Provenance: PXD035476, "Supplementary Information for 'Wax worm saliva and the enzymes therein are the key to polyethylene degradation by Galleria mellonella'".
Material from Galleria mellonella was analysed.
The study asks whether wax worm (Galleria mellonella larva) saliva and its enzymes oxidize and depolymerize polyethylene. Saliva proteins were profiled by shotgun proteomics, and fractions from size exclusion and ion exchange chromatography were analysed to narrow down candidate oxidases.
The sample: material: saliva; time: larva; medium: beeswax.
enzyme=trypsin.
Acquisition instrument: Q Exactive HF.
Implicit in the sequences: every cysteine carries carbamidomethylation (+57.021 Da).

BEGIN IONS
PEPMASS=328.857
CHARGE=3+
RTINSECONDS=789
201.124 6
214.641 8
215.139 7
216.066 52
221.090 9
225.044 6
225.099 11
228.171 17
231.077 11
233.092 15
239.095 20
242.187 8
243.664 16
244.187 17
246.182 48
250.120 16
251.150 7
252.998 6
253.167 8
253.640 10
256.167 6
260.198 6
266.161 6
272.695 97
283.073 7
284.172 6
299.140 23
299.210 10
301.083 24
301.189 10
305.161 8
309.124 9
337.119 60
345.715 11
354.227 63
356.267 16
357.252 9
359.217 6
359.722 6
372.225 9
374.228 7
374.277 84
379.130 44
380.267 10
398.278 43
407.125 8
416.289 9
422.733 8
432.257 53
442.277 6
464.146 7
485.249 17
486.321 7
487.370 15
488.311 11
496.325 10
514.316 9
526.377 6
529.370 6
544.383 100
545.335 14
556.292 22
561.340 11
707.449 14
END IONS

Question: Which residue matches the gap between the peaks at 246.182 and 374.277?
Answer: gap=128.095; residue=lysine (K); residue mass=128.095

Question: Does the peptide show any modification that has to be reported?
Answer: None to report.

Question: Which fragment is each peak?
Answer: {"246.182": "y2", "374.277": "y3", "244.187": "y4++", "544.383": "y5", "272.695": "y5++", "707.449": "y6", "354.227": "y6++", "228.171": "y2-H2O", "356.267": "y3-H2O", "357.252": "y3-NH3", "345.715": "y6-NH3++", "250.120": "a2", "299.210": "GIK internal", "398.278": "GIKV internal"}

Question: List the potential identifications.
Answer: NYYGIKVK [0.99]

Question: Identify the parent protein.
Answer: Basic juvenile hormone-suppressible protein 1 (LOC113509921, A0A6J1WF64), residues 202 to 209 (shared; other genes: 1).

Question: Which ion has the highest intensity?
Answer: For m/z 544.383, the assignment is y5: the last 5 residues (GIKVK), charge 1+.

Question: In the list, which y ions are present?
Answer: y2, y3, y4, y5 and y6.